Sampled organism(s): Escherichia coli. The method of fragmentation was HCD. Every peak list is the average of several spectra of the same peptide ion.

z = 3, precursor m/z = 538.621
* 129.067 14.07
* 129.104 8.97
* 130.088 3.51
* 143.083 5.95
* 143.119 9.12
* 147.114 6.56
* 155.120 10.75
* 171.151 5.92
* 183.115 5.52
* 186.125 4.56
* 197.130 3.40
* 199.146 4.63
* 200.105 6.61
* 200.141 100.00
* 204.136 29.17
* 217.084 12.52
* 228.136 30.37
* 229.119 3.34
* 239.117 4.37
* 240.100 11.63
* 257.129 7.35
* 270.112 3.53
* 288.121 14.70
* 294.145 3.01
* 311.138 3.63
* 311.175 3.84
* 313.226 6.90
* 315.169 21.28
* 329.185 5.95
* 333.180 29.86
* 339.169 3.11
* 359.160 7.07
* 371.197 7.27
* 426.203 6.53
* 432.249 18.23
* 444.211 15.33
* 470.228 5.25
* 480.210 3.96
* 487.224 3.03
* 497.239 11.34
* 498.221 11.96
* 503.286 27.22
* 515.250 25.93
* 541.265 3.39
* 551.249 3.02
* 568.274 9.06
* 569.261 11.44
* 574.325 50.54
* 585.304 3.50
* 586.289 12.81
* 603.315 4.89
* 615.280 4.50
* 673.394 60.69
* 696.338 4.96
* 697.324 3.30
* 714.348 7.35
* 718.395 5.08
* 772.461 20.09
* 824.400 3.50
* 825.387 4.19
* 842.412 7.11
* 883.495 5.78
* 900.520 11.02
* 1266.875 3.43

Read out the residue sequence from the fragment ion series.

The precursor, m/z 538.621 with charge state 3+, has neutral mass 1612.841 Da.

y series | from C-terminus | start H2O + H+ (19.018):
y1 147.114: +128.096 = K
y2 204.136: +57.022 = G
y3 333.180: +129.044 = E
y4 432.249: +99.069 = V
y5 503.286: +71.037 = A
y6 574.325: +71.039 = A
y7 673.394: +99.069 = V
y8 772.461: +99.067 = V
y9 900.520: +128.059 = Q
Difference between MH+ and the last y ion: 713.33 = an open gap

b ions in order from the N-terminus, measured from a proton (1.007):
b? 329.185: +328.178 = an open gap
b? 444.211: +115.026 = D
b? 515.250: +71.039 = A
b? 586.289: +71.039 = A
b? 714.348: +128.059 = Q
b? 842.412: +128.064 = Q

From these steps alone: [gap 328.178]DAAQQVVAAVEGK.

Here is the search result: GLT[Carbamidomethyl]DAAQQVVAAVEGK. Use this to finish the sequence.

- GLT[Carbamidomethyl]: calculated 328.175, observed 328.178
Calculated mass 1612.842 Da; observed 1612.841 Da.

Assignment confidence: 99%
Marked peaks: {"y1": 147.11, "y2": 204.14, "y3": 333.18, "y4": 432.25, "y5": 503.29, "y6": 574.33, "y7": 673.39, "y8": 772.46, "y9": 900.52, "b3": 329.19, "b4": 444.21, "b5": 515.25, "b6": 586.29, "b7": 714.35, "b8": 842.41, "y1-H2O": 129.10, "y1-NH3": 130.09, "y2-H2O": 186.13, "y3-H2O": 315.17, "y9-NH3": 883.50, "b3-H2O": 311.18, "b4-H2O": 426.20, "b5-H2O": 497.24, "b6-H2O": 568.27, "b7-H2O": 696.34, "b7-NH3": 697.32, "b8-H2O": 824.40, "b8-NH3": 825.39, "a2": 143.12, "internal-AA": 143.08, "internal-VV-CO": 171.15, "internal-VV": 199.15, "internal-AQ": 200.11, "internal-QV-CO": 200.14, "internal-QV": 228.14, "internal-VE": 229.12, "internal-QQ": 257.13, "internal-AAVE": 371.20}